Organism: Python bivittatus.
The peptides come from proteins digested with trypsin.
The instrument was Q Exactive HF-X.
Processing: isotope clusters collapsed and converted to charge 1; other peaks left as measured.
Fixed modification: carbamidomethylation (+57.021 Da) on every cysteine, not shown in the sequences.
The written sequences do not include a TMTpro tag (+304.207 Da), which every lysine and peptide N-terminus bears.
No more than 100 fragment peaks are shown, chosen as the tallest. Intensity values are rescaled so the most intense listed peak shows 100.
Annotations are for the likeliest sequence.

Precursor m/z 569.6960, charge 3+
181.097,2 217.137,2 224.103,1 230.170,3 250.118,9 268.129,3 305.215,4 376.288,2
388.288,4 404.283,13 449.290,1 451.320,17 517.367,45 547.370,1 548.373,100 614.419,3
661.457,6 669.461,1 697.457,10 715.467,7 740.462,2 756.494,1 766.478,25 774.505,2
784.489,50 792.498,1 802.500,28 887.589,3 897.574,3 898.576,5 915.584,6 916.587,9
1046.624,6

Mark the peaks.
- y1+ +K, 451.32
- y2+ +P, 548.37
- y3+ +L, 661.46
- y4+ +M, 792.50
- b1+ +V, 404.28
- b2+ +L, 517.37
- b3+ +P, 614.42
- b4+ +T, 715.47
- b5+ +S, 802.50
- b6+ +L, 915.58
- b7+ +M, 1046.62
- b4-H2O+, 697.46
- b5-H2O+, 784.49
- b6-H2O+, 897.57
- a1+, 376.29
- a5+, 774.51
- a6+, 887.59
- tag ion, 305.22

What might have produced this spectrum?
VLPTSLMLPK - very high

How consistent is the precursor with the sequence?
A theoretical m/z of 569.6960 puts the error at 0.0 ppm.

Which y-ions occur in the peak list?
y1, y2, y3 and y4.

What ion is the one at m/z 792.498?
At m/z 792.498: y4+, corresponding to the last 4 residues (MLPK), charge 1+.